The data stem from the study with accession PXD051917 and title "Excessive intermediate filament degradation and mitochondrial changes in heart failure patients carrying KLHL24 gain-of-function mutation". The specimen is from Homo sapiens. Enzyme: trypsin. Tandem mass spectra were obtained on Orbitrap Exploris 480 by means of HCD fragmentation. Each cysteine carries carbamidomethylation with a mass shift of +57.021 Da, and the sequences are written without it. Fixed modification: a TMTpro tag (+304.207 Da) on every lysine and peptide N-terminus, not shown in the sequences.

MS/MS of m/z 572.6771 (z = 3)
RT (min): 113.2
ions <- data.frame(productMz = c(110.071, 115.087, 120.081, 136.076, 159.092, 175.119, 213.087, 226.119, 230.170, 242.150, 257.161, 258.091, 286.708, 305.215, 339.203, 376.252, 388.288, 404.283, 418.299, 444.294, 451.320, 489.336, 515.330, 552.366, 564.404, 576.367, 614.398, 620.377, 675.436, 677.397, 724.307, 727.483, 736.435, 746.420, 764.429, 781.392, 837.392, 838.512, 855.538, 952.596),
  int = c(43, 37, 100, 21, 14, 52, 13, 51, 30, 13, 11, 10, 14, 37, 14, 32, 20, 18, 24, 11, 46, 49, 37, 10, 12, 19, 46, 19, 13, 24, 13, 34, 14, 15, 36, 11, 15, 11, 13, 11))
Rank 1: ALMGSPQLVAAVVR
Estimated probability: 0.99
Alternative assignments: none
Modifications: only the fixed ones | Elemental formula: C70[13C]7H135N19[15N]2O20S | Monoisotopic mass: 1715.0089 Da | Precursor mass error: +0.4 ppm | Matched intensity: 47% | Cleavages seen: 11 of 13 | Source protein: Junction plakoglobin (JUP, P14923) | Taxon: Homo sapiens
Fragment matches:
y1	175.12
b2	489.34
y6	614.40
tag ion	305.22
y5	515.33
b5	764.43
y7	727.48
b1	376.25
b4	677.40
b3	620.38
b5-H2O	746.42
a5	736.44
PQL internal	339.20
VAA internal	242.15
y8	855.54
y8-NH3	838.51
y9	952.60
y2-NH3	257.16
y4	444.29